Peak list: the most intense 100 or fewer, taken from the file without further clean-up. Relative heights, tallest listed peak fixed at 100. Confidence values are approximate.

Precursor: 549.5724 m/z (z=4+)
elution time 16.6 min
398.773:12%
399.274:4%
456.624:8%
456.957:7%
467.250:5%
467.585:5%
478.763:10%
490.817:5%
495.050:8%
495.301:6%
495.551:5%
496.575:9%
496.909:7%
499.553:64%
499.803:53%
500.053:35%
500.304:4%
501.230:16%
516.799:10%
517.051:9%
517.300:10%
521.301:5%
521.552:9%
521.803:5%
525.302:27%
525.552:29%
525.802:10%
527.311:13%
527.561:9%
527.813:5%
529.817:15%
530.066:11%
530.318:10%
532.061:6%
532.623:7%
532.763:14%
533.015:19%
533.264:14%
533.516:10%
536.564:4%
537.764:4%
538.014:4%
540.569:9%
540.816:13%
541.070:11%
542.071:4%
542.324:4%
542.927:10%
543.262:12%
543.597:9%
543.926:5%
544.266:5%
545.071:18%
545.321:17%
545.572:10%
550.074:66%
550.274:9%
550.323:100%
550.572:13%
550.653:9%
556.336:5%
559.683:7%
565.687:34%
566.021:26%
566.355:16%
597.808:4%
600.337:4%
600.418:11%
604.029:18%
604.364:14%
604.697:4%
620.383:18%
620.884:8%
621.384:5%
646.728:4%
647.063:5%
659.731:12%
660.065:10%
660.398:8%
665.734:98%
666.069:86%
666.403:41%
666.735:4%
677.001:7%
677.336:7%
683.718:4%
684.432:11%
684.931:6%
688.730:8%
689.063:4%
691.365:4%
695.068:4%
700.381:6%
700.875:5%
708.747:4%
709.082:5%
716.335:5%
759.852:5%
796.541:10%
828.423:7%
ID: AEGKDAQKKKMPSPVKRALL [secure]
PTMs: none; Explained intensity: 53%; Protein match: Uncharacterized protein (CHLRE_12g494750v5, A8JDN4); Location: 40-59; Neutral mass: 2194.260 Da
What each peak is: 398.773 y7^2, 399.274 y7^2 iso1, 456.624 y12^3, 456.957 y12^3 iso1, 467.250 b13^3, 467.585 b13^3 iso1, 478.763 b9^2, 490.817 y9^2, 499.553 y18^4, 499.803 y18^4 iso1, 500.053 y18^4 iso2, 500.304 y18^4 iso3, 501.230 b5, 532.623 b15^3, 545.071 precursor-H2O^4, 545.321 precursor-NH3^4, 545.572 precursor-NH3^4 iso1, 556.336 y10^2, 565.687 y15^3, 566.021 y15^3 iso1, 566.355 y15^3 iso2, 600.418 y5, 604.029 y16^3, 604.364 y16^3 iso1, 604.697 y16^3 iso2, 620.383 y11^2, 620.884 y11^2 iso1, 621.384 y11^2 iso2, 646.728 y17^3, 647.063 y17^3 iso1, 665.734 y18^3, 666.069 y18^3 iso1, 666.403 y18^3 iso2, 666.735 y18^3 iso3, 684.432 y12^2, 684.931 y12^2 iso1, 688.730 b19^3, 689.063 b19^3 iso1, 691.365 b13-H2O^2, 708.747 y19^3, 709.082 y19^3 iso1, 796.541 y7, 828.423 b8

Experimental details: The biological source of the sample is Chlamydomonas reinhardtii. Native lysate fractionated on BioSep SEC-s-4000; fractions crosslinked with 0.5 mM DSSO for 1 h, ultrafiltered, reduced/alkylated, digested with trypsin or chymotrypsin, C18 desalted; Orbitrap Fusion Lumos, 135 min data-dependent MS2 (CID) and MS3 (HCD) crosslink method. Recorded for this sample: run type: fraction series; strain: UTEX 90; material: whole-cell native extract; treatment: DSSO crosslinking (0.5 mM, 1 hour); extract: size exclusion chromatography fraction of native extract; fraction: SEC fraction 15. The proteins were cleaved with chymotrypsin. Spectra from Orbitrap Fusion Lumos, fragmentation method CID.